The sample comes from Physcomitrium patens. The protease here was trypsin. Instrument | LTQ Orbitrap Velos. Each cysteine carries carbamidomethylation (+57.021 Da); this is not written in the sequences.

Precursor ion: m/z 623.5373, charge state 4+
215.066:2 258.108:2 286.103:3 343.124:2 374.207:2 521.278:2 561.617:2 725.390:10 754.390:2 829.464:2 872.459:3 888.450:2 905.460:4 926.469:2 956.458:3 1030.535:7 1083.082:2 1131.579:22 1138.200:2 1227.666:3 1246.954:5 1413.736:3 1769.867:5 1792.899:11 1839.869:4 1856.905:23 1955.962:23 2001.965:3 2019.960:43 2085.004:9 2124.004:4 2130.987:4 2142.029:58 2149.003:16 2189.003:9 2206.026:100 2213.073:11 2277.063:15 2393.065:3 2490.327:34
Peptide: (+42.01)-GDAGEYSSGPDRHELEASLM(+15.99)RR
Confidence: 90%
Mods: acetylation on the N-terminus and oxidation on M20
Elemental formula: C101H159N33O39S
Theoretical neutral mass: 2490.1194 Da
Mass error: +0.3 ppm
Matched intensity: 75%
Protein: Transmembrane protein 256 homolog (LOC112283845, A9RKB5)
Measured neutral mass: 2490.120 Da
Matched peaks: y11+ = 1413.736, y14+++ = 561.617, y15+ = 1769.867, y16+ = 1856.905, y17+ = 2019.960, y18+ = 2149.003, y19+ = 2206.026, y20+ = 2277.063, b2+ = 215.066, b3+ = 286.103, b4+ = 343.124, y16-CH4SO+ = 1792.899, y16-NH3+ = 1839.869, y17-CH4SO+ = 1955.962, y17-H2O+ = 2001.965, y18-CH4SO+ = 2085.004, y18-H2O+ = 2130.987, y19-CH4SO+ = 2142.029, y19-NH3+ = 2189.003, y20-CH4SO+ = 2213.073, a3+ = 258.108